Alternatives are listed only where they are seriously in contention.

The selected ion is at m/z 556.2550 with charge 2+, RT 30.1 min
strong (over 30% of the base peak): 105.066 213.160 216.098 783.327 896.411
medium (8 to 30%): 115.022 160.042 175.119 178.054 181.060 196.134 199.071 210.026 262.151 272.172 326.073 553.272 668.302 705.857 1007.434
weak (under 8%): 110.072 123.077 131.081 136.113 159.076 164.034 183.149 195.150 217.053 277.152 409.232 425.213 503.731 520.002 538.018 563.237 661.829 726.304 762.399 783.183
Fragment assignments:
  175.119 y1
  262.151 y2
  425.213 y3
  553.272 y4
  668.302 y5
  783.327 y6
  896.411 y7
  216.098 b2
  1007.434 y8-NH3
  503.731 y8-H2O^2+
  199.071 b2-NH3
Proposed peptide: SQLDDQYSR
Confidence: secure, 99%
Other possibilities: none in contention
Mods: none; Elemental formula: C45H70N14O19; Calculated mass: 1110.4942 Da; Matched intensity: 46%; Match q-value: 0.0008; Protein: Signal transducer and activator of transcription 1-alpha/beta (STAT1, P42224); Position in protein: 62-70; Taxon: Homo sapiens; Neutral mass: 1110.495 Da; Cleavage: one end was not made by the enzyme

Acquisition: Digestion: trypsin. Precursors were fragmented using HCD; instrument: Q Exactive.